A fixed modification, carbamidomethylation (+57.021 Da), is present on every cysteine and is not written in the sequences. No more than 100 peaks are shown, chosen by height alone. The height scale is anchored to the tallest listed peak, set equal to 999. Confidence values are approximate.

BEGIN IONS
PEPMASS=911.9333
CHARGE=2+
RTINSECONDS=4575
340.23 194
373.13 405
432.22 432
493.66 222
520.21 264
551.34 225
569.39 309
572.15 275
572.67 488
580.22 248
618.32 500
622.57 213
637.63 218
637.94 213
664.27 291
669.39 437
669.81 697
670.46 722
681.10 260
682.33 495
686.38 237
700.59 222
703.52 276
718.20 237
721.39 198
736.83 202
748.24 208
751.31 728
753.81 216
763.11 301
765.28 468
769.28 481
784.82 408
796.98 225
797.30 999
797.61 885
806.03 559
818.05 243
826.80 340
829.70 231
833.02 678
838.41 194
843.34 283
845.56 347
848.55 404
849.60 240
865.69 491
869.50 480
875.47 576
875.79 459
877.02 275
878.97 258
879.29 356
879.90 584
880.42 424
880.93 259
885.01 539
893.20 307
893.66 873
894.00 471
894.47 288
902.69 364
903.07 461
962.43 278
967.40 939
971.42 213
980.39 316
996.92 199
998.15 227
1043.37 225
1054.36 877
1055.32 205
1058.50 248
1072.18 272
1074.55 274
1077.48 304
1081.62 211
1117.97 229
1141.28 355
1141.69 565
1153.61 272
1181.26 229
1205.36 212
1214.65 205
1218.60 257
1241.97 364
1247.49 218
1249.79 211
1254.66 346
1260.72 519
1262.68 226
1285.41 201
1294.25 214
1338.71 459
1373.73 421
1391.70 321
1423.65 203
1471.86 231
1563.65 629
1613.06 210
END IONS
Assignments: 432.22 [y(4)], 618.32 [y(6)], 765.28 [y(7)], 880.42 [y(8)], 967.40 [y(9)], 1054.36 [y(10)], 1141.28 [y(11)], 1254.66 [y(12)], 797.30 [y(15)(2+)], 833.02 [y(16)(2+)], 569.39 [b(6)], 682.33 [b(7)], 769.28 [b(8)], 1058.50 [b(11)], 1205.36 [b(12)], 1391.70 [b(14)], 1563.65 [b(16)], 551.34 [b(6)-H2O], 664.27 [b(7)-H2O], 751.31 [b(8)-H2O], 838.41 [b(9)-H2O], 903.07 [prec-H2O(2+)], 1055.32 [y(10) M+1]
Best candidate: GTAPIELSSSDM(ox)SVGDLK (prob. 99%)
Modifications: oxidation on M12
Monoisotopic mass: 1821.8666 Da
Precursor error: -8.0 ppm
Explained intensity: 30%
Bond coverage: 11 of 17

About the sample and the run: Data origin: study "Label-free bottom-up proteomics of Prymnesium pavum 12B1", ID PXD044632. Source organism: Prymnesium parvum. Recorded for this sample: strain: 12B1; material: lyophilized cell pellet; extract: tryptic peptides (urea/SDS lysate). Digested with trypsin. For these measurements the instrument was Orbitrap Fusion and fragmentation was done by CID. Fragments were measured at unit resolution, so match them within 0.5 m/z.